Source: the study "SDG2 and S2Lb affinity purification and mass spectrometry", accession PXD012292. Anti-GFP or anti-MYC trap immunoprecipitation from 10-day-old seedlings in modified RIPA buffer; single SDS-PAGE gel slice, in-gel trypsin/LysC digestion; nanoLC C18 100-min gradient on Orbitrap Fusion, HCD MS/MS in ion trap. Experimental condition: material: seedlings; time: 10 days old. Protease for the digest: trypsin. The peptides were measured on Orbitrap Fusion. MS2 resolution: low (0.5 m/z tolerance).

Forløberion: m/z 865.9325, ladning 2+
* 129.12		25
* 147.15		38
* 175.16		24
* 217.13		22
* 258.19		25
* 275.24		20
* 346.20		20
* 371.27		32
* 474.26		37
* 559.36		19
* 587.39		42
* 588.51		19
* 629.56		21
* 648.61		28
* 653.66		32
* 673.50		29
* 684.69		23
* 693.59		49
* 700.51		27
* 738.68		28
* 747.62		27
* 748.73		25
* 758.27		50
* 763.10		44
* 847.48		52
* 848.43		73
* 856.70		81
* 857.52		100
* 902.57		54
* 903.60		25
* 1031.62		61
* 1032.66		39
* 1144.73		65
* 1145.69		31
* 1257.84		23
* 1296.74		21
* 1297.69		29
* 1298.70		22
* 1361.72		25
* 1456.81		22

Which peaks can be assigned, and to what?
  147.15 y1 +K
  275.24 y2 +Q
  673.50 y5 +REL
  902.57 y8 +GGD
  1031.62 y9 +E
  1144.73 y10 +L
  1257.84 y11 +L
  629.56 y11^2
  693.59 y12^2 +Q
  758.27 y13^2 +E
  217.13 b2 +SE
  346.20 b3 +E
  474.26 b4 +Q
  587.39 b5 +L
  700.51 b6 +L
  1456.81 b13
  129.12 y1-H2O
  258.19 y2-NH3
  684.69 y12-H2O^2
  559.36 a5
  856.70 prec-H2O^2
  588.51 b5 iso1
  903.60 y8 iso1
  1032.66 y9 iso1
  1145.69 y10 iso1

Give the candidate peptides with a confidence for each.
SEEQLLEGGDRELQK [very strong]

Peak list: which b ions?
b2, b3, b4, b5, b6 and b13.